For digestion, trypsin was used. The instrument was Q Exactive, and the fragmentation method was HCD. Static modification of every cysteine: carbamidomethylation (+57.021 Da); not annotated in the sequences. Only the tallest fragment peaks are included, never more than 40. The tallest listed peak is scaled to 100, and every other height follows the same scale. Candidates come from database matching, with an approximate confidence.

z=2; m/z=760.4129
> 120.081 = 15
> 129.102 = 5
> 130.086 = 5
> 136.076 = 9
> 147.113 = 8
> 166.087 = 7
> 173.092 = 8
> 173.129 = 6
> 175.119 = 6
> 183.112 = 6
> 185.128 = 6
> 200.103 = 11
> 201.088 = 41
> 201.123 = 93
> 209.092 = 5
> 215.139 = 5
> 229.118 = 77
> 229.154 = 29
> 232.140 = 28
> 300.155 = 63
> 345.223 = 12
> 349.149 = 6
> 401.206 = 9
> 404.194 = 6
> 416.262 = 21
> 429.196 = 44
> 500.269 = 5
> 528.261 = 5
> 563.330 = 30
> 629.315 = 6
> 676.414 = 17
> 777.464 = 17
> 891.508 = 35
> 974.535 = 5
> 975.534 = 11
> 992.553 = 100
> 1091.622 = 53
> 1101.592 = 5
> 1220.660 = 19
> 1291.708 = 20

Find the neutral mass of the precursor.
1518.811 Da, where the mass equals 2 times (m/z − 1.00728).

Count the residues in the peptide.
A total of 14 residues.

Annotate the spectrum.
* 175.12 = y(1) +R
* 232.14 = y(2) +G
* 345.22 = y(3) +L
* 416.26 = y(4) +A
* 563.33 = y(5) +F
* 676.41 = y(6) +L
* 777.46 = y(7) +T
* 891.51 = y(8) +N
* 992.55 = y(9) +T
* 1091.62 = y(10) +V
* 1220.66 = y(11) +Q[Deamidated]
* 1291.71 = y(12) +A
* 229.12 = b(2) +DI
* 300.16 = b(3) +A
* 429.20 = b(4) +Q[Deamidated]
* 528.26 = b(5) +V
* 629.32 = b(6) +T
* 974.54 = y(9)-H2O
* 975.53 = y(9)-NH3
* 201.12 = a(2)
* 401.21 = a(4)
* 500.27 = a(5)
* 173.09 = AQ[Deamidated]-CO internal
* 185.13 = IA internal
* 201.09 = AQ[Deamidated] internal
* 215.14 = TL internal
* 120.08 = imm. F

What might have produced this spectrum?
DIAQ[Deamidated]VTNTLFALGR
Estimated probability: 99%